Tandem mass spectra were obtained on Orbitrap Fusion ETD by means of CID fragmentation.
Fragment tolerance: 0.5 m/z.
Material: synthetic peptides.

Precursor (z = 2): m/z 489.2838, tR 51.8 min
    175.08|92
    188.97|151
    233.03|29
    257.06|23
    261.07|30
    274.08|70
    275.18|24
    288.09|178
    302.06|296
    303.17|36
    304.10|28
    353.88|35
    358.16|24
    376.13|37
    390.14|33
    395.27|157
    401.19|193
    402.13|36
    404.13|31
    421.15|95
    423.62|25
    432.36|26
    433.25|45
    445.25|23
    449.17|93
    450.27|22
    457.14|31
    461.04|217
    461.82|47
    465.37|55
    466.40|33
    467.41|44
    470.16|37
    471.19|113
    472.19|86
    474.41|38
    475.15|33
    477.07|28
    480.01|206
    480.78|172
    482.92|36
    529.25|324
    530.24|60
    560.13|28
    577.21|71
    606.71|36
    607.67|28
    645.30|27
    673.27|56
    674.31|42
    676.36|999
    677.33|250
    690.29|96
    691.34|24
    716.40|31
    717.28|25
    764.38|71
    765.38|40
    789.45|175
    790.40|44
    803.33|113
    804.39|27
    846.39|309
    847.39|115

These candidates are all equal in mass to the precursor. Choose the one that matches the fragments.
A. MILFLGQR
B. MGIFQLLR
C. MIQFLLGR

Answer: B, MGIFQLLR. Matches among the b and y ions: 6 for A, 15 for B and 5 for C.

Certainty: 99%
Peak identities: 175.08 -> y1, 288.09 -> y2, 401.19 -> y3, 529.25 -> y4, 676.36 -> y5, 789.45 -> y6, 395.27 -> y6^2+, 846.39 -> y7, 188.97 -> b2, 302.06 -> b3, 449.17 -> b4, 577.21 -> b5, 690.29 -> b6, 803.33 -> b7, 560.13 -> b5-NH3, 673.27 -> b6-NH3, 274.08 -> a3, 421.15 -> a4, 480.01 -> precursor-H2O^2+, 402.13 -> y3 iso1, 450.27 -> b4 iso1, 530.24 -> y4 iso1, 677.33 -> y5 iso1, 691.34 -> b6 iso1, 790.40 -> y6 iso1, 804.39 -> b7 iso1, 847.39 -> y7 iso1